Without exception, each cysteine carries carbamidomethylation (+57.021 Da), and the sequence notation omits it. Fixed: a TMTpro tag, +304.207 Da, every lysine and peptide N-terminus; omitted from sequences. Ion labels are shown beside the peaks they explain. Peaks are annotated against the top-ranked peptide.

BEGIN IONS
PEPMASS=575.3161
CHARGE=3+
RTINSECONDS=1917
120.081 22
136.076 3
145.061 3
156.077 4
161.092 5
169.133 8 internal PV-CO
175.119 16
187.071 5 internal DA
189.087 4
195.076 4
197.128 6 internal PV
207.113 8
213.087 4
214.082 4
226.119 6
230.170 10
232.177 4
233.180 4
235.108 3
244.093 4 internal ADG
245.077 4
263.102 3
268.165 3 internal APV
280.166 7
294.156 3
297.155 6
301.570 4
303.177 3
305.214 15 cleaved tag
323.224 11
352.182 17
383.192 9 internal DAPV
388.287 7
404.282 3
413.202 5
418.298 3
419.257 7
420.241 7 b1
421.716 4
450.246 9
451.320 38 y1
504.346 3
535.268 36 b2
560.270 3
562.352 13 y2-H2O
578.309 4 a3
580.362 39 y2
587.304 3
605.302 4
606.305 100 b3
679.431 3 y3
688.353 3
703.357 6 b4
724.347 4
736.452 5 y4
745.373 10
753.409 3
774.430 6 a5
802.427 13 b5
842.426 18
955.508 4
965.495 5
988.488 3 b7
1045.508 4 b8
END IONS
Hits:
1. DDAPVADGVEK - 0.99
PTMs: only the fixed ones
Elemental formula: C62[13C]14H124N14[15N]4O26
Calculated mass: 1722.9285 Da
Matched intensity: 56%
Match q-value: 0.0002
Protein's organism: Rattus norvegicus

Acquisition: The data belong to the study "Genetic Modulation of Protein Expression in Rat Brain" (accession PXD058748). The sample comes from Rattus norvegicus. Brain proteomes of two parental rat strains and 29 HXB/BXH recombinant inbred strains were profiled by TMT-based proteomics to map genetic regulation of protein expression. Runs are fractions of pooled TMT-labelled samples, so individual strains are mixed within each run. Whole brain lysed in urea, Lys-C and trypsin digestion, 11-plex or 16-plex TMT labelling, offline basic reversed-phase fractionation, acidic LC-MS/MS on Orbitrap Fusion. Experimental condition: material: whole brain. The peptides come from proteins digested with trypsin. Setup: Orbitrap Fusion, HCD.